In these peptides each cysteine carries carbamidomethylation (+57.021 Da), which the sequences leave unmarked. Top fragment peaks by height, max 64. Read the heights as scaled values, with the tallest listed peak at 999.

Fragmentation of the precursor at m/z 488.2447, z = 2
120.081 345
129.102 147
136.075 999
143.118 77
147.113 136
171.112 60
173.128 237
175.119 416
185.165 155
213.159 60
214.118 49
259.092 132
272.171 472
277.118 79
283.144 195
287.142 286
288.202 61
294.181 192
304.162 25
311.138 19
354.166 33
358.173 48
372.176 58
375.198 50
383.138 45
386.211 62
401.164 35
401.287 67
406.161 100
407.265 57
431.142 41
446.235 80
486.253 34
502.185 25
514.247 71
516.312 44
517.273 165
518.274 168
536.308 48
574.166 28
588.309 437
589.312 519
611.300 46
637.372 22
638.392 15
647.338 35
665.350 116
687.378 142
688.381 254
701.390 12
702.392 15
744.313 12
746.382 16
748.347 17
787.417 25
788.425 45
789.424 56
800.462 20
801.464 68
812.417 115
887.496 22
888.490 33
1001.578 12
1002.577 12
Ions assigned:
147.113,y1
294.181,y2
407.265,y3
536.308,y4
665.350,y5
812.417,y6
311.138,b2
129.102,y1-H2O
647.338,y5-H2O
283.144,a2
354.166,int. EEL-H2O
372.176,int. EEL
406.161,int. FEE
120.081,imm F
136.075,imm Y
Candidate: YFEELFK
How sure: 0.99
Next best: none in contention
Formula: C49H66N8O13
Theoretical neutral mass: 974.4749 Da
Share of listed intensity explained: 35%
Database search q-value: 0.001
Order taken from the database: none

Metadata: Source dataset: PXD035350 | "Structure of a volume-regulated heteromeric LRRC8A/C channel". Species in the dataset: Homo sapiens and Mus musculus. Proteins were proteolysed with trypsin. Run on Orbitrap Exploris 480.